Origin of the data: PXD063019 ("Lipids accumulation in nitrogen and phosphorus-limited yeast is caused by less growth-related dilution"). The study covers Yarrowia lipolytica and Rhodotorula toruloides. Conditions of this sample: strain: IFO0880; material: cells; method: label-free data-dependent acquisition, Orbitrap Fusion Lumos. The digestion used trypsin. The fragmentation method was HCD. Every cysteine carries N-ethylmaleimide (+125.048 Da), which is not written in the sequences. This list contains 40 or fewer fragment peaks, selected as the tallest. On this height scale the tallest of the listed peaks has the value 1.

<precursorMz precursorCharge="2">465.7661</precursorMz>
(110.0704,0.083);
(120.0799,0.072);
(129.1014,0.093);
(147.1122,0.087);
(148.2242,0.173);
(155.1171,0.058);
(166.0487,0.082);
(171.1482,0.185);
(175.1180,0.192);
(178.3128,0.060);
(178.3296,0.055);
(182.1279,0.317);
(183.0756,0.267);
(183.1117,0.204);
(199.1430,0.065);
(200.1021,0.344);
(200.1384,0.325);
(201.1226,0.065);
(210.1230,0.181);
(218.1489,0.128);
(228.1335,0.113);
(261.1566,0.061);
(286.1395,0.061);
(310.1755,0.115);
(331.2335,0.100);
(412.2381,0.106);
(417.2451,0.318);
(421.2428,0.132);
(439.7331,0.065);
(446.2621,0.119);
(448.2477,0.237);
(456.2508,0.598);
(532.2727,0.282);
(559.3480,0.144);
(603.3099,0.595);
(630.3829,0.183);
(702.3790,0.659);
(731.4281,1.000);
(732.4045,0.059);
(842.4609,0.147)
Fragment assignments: 147.1122 [y1] | 218.1489 [y2] | 331.2335 [y3] | 446.2621 [y4] | 559.3480 [y5] | 630.3829 [y6] | 731.4281 [y7] | 200.1021 [b2] | 129.1014 [y1-H2O] | 200.1384 [y2-H2O] | 201.1226 [y2-NH3] | 842.4609 [y8-NH3] | 421.2428 [y8-H2O²⁺] | 183.0756 [b2-NH3]
Sequence: AQTALDLAK, firm, 99%
Chemical formula: C40H71N11O14
Calculated monoisotopic mass: 929.5182 Da
Precursor mass error: -0.6 ppm
Matched intensity: 39%
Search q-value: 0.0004
Measured neutral mass: 929.518 Da
Stretches of unproven order: A1-Q2